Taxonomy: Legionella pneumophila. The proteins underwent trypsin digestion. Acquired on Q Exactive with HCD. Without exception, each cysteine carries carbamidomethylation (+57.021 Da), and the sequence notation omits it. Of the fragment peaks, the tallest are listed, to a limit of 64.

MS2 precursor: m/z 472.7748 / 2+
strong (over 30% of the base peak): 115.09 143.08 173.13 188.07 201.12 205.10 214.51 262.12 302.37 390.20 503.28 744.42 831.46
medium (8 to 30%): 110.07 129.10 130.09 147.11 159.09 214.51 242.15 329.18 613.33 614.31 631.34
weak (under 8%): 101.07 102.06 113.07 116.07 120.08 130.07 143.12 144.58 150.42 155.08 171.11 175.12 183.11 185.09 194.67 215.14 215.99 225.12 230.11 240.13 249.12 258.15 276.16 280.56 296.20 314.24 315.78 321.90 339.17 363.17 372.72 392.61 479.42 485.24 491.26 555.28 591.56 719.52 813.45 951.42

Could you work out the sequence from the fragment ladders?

The precursor ion (m/z 472.7748, charge 2+) has a neutral mass of 943.535 Da.

From a start of water plus a proton (19.018), the y ions read from the C-terminal end:
y1 147.11: +128.09 = K
y2 276.16: +129.05 = E
y3 390.20: +114.04 = N
y4 503.28: +113.08 = L/I
y5 631.34: +128.06 = Q
y6 744.42: +113.08 = L/I
y7 831.46: +87.04 = S
Last y ion to MH+: 113.08 = L/I

So the match is ISIQINEK, and its mass works out to 943.534 Da. These steps cannot tell L from I.

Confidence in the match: 0.99
Interpreted peaks: y(7) = 831.46, b(2) = 201.12, y(6) = 744.42, a(2) = 173.13, y(4) = 503.28, y(3) = 390.20, y(1) = 147.11, y(5) = 631.34, y(5)-NH3 = 614.31, y(1)-H2O = 129.10, internal SIQ = 329.18, y(1)-NH3 = 130.09, internal IQ = 242.15, y(5)-H2O = 613.33, y(2) = 276.16, y(6)²⁺ = 372.72, b(2)-H2O = 183.11, internal QINE = 485.24, imm. Q = 101.07, b(3)-H2O = 296.20, y(2)-H2O = 258.15, y(7)-H2O = 813.45, imm. E = 102.06